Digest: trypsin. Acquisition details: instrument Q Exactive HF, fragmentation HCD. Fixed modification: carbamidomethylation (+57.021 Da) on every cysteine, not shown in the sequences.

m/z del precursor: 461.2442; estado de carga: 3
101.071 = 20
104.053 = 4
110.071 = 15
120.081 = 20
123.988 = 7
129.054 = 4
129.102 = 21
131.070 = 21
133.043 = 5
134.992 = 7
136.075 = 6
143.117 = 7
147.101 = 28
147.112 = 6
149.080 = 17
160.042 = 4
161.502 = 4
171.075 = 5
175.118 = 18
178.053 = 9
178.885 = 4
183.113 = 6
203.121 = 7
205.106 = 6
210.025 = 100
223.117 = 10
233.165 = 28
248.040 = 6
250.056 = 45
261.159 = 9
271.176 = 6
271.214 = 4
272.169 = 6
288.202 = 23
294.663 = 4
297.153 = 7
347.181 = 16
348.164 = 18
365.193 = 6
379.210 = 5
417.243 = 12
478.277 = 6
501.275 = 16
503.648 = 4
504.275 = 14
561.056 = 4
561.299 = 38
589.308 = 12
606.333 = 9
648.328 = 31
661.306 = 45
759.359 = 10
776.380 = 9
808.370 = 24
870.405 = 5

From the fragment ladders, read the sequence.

Precursor m/z = 461.2442, charge = 3+, neutral mass = 1380.711 Da.

y ladder as read from the C-terminus, with water plus a proton (19.018) as the base:
y1 175.118: +156.100 = R
y2 288.202: +113.084 = L/I
y3 417.243: +129.041 = E
y4 504.275: +87.032 = S
y5 561.299: +57.024 = G
y6 648.328: +87.029 = S
y7 776.380: +128.052 = Q
MH+ exceeds the last y ion by 605.34, corresponding to an unread stretch

The b series is read from the N-terminus and starts from a proton (1.007):
b? 365.193: +364.186 = an unread stretch
b? 478.277: +113.084 = L/I
b? 606.333: +128.056 = Q

The steps fix [gap 364.186]LQQSGSELR, where a mass stands for residues that they leave open. L = Leu or Ile.

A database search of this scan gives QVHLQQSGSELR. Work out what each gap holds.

QVH accounts for the 364.186 gap (calc. 364.186).
Its calculated mass is 1380.711 Da, and the precursor gives 1380.711.

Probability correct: 99%
Marked peaks: 101.071 (a1), 110.071 (Imm-H), 175.118 (y1), 271.176 (y2-NH3), 288.202 (y2), 294.663 (b5-H2O^2), 347.181 (b3-H2O), 348.164 (b3-NH3), 365.193 (b3), 379.210 (int. HLQ), 417.243 (y3), 478.277 (b4), 504.275 (y4), 561.299 (y5), 589.308 (b5-NH3), 606.333 (b5), 648.328 (y6), 759.359 (y7-NH3), 776.380 (y7)